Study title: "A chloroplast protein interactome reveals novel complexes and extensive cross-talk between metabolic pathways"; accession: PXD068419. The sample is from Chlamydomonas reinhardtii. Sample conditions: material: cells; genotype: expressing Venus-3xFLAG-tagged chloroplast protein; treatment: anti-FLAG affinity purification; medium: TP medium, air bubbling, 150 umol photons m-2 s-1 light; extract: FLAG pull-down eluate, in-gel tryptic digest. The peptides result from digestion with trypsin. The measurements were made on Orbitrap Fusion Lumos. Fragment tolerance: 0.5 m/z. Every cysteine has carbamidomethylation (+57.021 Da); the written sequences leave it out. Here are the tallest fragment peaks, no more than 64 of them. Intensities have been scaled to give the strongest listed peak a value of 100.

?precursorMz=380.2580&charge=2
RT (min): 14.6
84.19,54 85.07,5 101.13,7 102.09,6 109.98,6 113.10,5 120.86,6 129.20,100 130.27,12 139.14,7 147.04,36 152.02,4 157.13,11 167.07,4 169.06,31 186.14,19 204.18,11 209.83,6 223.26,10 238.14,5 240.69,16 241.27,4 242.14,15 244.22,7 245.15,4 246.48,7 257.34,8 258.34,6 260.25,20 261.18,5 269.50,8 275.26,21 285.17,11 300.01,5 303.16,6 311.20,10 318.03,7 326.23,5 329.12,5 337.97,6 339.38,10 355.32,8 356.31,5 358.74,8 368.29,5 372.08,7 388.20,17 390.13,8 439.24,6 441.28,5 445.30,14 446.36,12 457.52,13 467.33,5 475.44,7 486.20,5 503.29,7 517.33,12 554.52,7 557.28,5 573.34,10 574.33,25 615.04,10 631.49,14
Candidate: KGVSLKK
Probability correct: 0.99
Mods: none
Calculated monoisotopic mass: 758.5014 Da
Precursor error: +0.0 ppm
Intensity explained: 40%
Matched peaks: a(1) = 101.13 | y(1)-H2O = 129.20 | y(1) = 147.04 | b(2)-NH3 = 169.06 | b(2) = 186.14 | a(3) or y(2)-H2O = 257.34 | y(2) = 275.26 | b(3) = 285.17 | y(3) = 388.20 | b(5)-H2O = 467.33 | y(4) = 475.44 | y(5) = 574.33 | y(6) = 631.49